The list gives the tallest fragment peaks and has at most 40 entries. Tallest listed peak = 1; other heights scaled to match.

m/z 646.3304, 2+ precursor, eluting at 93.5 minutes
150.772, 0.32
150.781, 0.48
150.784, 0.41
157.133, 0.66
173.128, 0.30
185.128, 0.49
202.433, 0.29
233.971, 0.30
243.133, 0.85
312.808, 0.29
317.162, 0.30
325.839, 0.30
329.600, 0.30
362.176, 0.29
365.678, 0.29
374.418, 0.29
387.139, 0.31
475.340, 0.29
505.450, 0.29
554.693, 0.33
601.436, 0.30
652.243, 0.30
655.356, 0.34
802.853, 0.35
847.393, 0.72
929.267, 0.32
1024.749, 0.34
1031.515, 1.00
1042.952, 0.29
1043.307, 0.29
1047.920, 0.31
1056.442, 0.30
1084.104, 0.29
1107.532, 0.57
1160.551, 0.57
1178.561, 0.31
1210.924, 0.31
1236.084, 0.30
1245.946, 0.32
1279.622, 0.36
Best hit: IAEFDRDIAEL
Match confidence: confident, 99%
Modifications: none; Error: +0.5 ppm; Matched intensity: 34%; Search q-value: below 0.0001; Residues the ladder does not order: E3-D7, I8-A9
Explained peaks:
157.133	a2
185.128	b2
243.133	y2-H2O
847.393	b7
1031.515	b9
1107.532	y9
1160.551	b10
1178.561	y10

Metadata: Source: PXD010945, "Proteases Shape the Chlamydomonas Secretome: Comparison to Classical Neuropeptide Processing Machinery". Organism(s): Chlamydomonas reinhardtii. Conditions of this sample: material: soluble secretome of mating gametes; extract: SDS-PAGE gel slice, tryptic digest. Protein digestion was performed with trypsin. Note that the instrument was Orbitrap Fusion.